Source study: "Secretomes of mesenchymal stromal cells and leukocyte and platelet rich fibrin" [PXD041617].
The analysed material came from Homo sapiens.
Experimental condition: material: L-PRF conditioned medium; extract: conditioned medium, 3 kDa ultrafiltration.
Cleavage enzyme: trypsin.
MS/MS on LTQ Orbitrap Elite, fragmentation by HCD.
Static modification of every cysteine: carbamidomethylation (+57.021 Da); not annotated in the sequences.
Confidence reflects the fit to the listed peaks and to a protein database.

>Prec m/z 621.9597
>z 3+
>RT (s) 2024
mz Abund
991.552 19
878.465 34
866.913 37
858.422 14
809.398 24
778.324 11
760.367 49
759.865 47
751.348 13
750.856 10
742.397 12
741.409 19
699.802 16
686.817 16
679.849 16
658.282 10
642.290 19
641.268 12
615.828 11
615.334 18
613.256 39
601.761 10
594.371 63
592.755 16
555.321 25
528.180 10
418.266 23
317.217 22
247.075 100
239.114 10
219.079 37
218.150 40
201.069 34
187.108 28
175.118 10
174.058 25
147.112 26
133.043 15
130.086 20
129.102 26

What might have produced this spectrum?
MDVCETHLHWHTVAK (high)

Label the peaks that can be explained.
129.102: y1-H2O+
130.086: y1-NH3+
133.043: C(cam) immonium
147.112: y1+
218.150: y2+
219.079: a2+
239.114: TH internal
247.075: b2+
317.217: y3+
418.266: y4+
555.321: y5+
615.334: y10++
679.849: y11++
741.409: y6+
750.856: y12-H2O++
751.348: y12-NH3++
759.865: y12++
760.367: y12++ isotope
809.398: y13++
866.913: y14++
878.465: y7+
991.552: y8+

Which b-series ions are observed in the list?
b2.